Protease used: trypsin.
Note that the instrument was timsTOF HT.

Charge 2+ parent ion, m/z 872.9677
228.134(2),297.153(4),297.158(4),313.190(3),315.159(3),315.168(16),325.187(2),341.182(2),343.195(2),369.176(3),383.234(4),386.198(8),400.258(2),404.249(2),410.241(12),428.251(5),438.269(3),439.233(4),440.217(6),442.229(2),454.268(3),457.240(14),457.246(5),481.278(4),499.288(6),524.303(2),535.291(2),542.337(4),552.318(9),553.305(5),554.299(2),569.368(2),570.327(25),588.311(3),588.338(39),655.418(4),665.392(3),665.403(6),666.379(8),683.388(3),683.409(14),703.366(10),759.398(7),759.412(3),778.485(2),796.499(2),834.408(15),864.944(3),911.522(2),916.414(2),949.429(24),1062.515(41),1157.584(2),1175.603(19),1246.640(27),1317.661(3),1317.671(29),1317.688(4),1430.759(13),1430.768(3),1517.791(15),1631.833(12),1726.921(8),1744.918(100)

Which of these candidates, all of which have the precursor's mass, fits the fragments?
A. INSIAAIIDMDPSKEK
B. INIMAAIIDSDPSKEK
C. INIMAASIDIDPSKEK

Answer: A
Ion types: b and y; matched: 23 for A, 8 for B and 8 for C.

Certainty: confident
Explained peaks: prec at 1744.918, y9 at 1062.515, y5 at 588.338, y12 at 1317.671, y11 at 1246.640, b6 at 570.327, y8 at 949.429, y10 at 1175.603, b3 at 315.168, y7 at 834.408, y14 at 1517.791, b7 at 683.409, y13 at 1430.759, b4-18 at 410.241, y15 at 1631.833, y6 at 703.366, b6-18 at 552.318, b7-17 at 666.379, y14^2+ at 759.398, b5 at 499.288, b7-18 at 665.403, b4 at 428.251, b6-17 at 553.305, b3-18 at 297.158, b5-18 at 481.278, a7 at 655.418, int(PSK) at 313.190, y10^2+ at 588.311, b8 at 796.499, y3 at 404.249, b8-18 at 778.485, b2 at 228.134, b9 at 911.522, int(PSKE) at 442.229, b11 at 1157.584, a4 at 400.258